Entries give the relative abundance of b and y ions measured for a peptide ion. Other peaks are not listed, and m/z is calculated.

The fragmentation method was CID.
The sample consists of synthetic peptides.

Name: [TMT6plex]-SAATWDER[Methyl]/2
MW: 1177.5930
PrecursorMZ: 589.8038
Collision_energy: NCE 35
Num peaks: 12
189.135 80 y1
317.202 40 b1
318.177 779 y2
388.239 30 b2
459.276 50 b3
560.324 50 b4
720.331 10 y5
746.403 30 b5
791.368 20 y6
861.430 999 b6
862.405 619 y7
990.473 80 b7

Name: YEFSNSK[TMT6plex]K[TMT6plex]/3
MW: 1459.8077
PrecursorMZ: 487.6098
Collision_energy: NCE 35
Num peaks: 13
293.113 250 b2
367.270 90 y2++
376.276 120 y1
410.786 120 y3++
440.182 70 b3
467.808 170 y4++
511.324 180 y5++
527.214 20 b4
543.277 80 b7++
584.858 999 y6++
641.257 20 b5
649.379 50 y7++
728.289 10 b6

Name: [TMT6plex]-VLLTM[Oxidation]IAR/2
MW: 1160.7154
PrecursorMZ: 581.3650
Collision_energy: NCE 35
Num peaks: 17
175.119 230 y1
246.156 40 y2
304.165 10 y5++
329.239 799 b1
359.240 120 y3
360.707 20 y6++
417.249 70 y7++
442.323 470 b2
506.276 60 y4
555.407 470 b3
607.323 280 y5
656.454 380 b4
720.407 310 y6
803.490 470 b5
833.491 999 y7
916.574 280 b6
987.611 490 b7

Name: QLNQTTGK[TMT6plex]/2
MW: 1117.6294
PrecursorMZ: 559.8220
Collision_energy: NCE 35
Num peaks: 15
242.150 90 b2
356.193 70 b3
376.276 160 y1
382.229 30 y5++
433.297 829 y2
439.251 140 y6++
484.251 110 b4
495.793 110 y7++
534.345 999 y3
585.299 80 b5
635.393 509 y4
686.347 80 b6
743.368 20 b7
763.451 100 y5
877.494 250 y6

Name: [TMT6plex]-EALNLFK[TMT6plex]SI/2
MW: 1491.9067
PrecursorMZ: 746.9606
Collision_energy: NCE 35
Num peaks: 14
359.213 230 b1
430.250 270 b2
543.334 240 b3
576.392 220 y3
637.897 999 b7++
657.377 300 b4
681.413 559 b8++
723.460 360 y4
770.461 230 b5
836.544 150 y5
917.529 170 b6
950.587 330 y6
1063.671 170 y7
1134.708 250 y8

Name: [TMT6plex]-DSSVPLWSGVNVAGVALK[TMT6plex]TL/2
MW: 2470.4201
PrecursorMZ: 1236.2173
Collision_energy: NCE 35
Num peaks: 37
345.197 20 b1
432.229 70 b2
519.261 440 b3
590.407 480 y3
618.330 699 b4
685.932 10 y12++
703.492 130 y4
715.382 80 b5
774.529 290 y5
828.466 280 b6
873.597 60 y6
879.030 20 y15++
927.556 20 y16++
930.619 330 y7
1001.656 400 y8
1014.546 220 b7
1100.724 130 y9
1101.578 200 b8
1120.146 180 b18++
1158.599 90 b9
1170.670 70 b19++
1214.767 180 y10
1257.668 140 b10
1313.835 70 y11
1370.857 320 y12
1371.711 290 b11
1457.889 529 y13
1470.779 180 b12
1541.816 140 b13
1598.838 60 b14
1643.968 250 y14
1697.906 120 b15
1757.052 40 y15
1768.943 60 b16
1854.105 999 y16
1882.027 50 b17
1953.173 30 y17

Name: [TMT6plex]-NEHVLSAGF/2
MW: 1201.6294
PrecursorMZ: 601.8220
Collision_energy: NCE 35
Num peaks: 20
223.108 80 y2
294.145 40 y3
344.213 30 b1
355.195 390 b4++
365.698 10 y7++
381.177 100 y4
411.737 529 b5++
430.219 10 y8++
455.253 430 b6++
473.256 80 b2
490.772 200 b7++
494.261 140 y5
519.282 999 b8++
610.315 180 b3
709.383 320 b4
730.388 20 y7
822.467 420 b5
859.431 40 y8
909.499 30 b6
1037.558 10 b8

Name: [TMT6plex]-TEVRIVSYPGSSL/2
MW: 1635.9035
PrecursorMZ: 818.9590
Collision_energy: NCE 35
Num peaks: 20
331.218 50 b1
460.260 749 b2
464.295 50 b6++
507.811 90 b7++
559.329 50 b3
589.332 230 y11++
623.304 130 y6
637.869 120 b9++
666.380 220 b10++
710.336 480 y7
715.430 80 b4
753.412 350 b12++
828.514 40 b5
927.582 210 b6
1014.615 150 b7
1078.589 60 y10
1177.658 999 y11
1306.700 80 y12
1331.752 40 b10
1418.784 30 b11

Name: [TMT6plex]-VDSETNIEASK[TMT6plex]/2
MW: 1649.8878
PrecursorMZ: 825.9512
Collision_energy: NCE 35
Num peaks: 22
329.239 190 b1
376.276 270 y1
444.266 999 b2
445.761 170 y6++
463.308 350 y2
531.298 150 b3
534.345 719 y3
660.340 440 b4
661.836 90 y10++
663.387 569 y4
761.388 180 b5
776.472 250 y5
875.431 490 b6
890.514 270 y6
988.515 460 b7
991.562 529 y7
1117.557 649 b8
1120.605 150 y8
1188.595 270 b9
1207.637 939 y9
1275.627 140 b10
1322.664 400 y10

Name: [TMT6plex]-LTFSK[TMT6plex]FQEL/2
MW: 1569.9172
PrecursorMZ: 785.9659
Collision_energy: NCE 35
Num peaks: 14
343.254 180 b1
444.302 110 b2
518.334 190 b5++
564.319 10 y7++
591.370 300 b3
655.897 619 b7++
678.402 70 b4
720.419 999 b8++
893.529 90 y5
980.561 200 y6
1035.660 50 b5
1127.630 190 y7
1182.729 50 b6
1228.677 410 y8

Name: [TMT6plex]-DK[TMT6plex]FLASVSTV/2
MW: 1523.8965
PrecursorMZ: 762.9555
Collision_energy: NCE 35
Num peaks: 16
345.197 100 b1
517.326 370 b5++
560.842 799 b6++
590.861 10 y9++
610.376 579 b7++
653.892 999 b8++
676.388 10 y7
702.455 30 b2
704.416 380 b9++
849.523 30 b3
962.608 100 b4
1033.645 110 b5
1120.677 60 b6
1180.714 120 y9
1219.745 60 b7
1306.777 30 b8

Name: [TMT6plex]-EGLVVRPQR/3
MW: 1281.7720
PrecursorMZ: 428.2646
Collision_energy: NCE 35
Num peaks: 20
175.119 260 y1
200.619 50 y3++
278.669 10 y4++
303.178 30 y2
328.204 60 y5++
359.213 110 b1
377.738 30 y6++
400.230 899 y3
416.234 210 b2
442.282 380 b6++
462.791 460 y8++
490.808 70 b7++
529.318 959 b3
554.837 999 b8++
556.331 120 y4
628.387 709 b4
655.400 10 y5
727.455 110 b5
867.552 10 y7
924.574 10 y8

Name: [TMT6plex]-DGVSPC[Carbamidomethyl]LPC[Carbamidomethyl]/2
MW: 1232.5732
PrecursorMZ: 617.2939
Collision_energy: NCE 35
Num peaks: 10
179.048 30 y1
276.101 729 y2
389.185 30 y3
501.287 50 b3
549.216 40 y4
588.319 120 b4
646.269 120 y5
733.301 40 y6
845.402 40 b6
958.487 999 b7